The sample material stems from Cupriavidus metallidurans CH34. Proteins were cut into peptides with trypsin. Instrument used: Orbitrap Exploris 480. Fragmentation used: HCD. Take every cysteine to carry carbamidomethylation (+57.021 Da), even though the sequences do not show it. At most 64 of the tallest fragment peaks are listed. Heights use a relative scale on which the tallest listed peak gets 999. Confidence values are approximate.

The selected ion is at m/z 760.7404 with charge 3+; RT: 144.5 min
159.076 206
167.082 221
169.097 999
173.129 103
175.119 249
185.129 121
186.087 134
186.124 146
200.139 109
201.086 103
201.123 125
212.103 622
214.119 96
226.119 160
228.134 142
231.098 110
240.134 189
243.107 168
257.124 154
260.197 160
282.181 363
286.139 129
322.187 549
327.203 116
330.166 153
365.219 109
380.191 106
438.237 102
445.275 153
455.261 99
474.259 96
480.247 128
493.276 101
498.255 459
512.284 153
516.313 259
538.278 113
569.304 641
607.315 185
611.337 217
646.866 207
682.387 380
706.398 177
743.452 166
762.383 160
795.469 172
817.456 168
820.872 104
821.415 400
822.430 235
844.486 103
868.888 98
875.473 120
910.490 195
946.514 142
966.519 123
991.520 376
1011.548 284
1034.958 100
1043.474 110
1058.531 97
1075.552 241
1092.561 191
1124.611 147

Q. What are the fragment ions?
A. 322.19 is y2 | 821.42 is y7 | 991.52 is y9 | 282.18 is int PAL | 175.12 is y1 | 1075.55 is b10 | 1092.56 is y10 | 607.32 is y5 | 706.40 is y6 | 762.38 is b7 | 946.51 is b9 | 286.14 is int GID | 875.47 is b8 | 538.28 is b10++ | 438.24 is b8++ | 1058.53 is b10-NH3

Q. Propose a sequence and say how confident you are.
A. QSQHPALLAELTGIDVVADFR
Probability: 0.99
Also possible: none close

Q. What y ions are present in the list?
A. y1, y2, y5, y6, y7, y9 and y10.

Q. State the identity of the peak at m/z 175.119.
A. The ion y1 gives the peak at m/z 175.119; it corresponds to the last residue (R), charge 1+.

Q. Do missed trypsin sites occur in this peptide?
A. Missed cleavages: none.